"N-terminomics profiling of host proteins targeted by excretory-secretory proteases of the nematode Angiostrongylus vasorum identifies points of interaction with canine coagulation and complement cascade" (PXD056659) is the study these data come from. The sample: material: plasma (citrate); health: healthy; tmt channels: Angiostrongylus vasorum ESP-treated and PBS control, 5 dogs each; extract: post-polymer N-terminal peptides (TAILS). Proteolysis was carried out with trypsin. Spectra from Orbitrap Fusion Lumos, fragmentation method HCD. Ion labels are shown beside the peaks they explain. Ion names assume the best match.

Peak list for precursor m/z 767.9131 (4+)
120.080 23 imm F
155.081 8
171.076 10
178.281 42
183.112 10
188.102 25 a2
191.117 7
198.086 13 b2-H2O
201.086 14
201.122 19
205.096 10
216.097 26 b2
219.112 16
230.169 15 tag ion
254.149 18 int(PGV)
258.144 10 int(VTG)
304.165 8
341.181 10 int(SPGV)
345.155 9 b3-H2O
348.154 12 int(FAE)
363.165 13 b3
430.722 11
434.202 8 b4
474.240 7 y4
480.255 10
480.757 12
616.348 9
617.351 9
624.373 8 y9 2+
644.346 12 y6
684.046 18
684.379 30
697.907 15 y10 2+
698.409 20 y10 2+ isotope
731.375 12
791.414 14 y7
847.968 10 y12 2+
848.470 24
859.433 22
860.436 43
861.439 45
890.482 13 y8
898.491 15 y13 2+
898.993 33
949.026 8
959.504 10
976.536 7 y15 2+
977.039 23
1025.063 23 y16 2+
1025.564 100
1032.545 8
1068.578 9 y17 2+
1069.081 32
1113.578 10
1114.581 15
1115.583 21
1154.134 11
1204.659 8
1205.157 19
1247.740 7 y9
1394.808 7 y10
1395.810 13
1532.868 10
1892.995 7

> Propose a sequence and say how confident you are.
NTFAEVTGLSPGVTYHFK(tmt)VFAVNQGR
How sure: 99%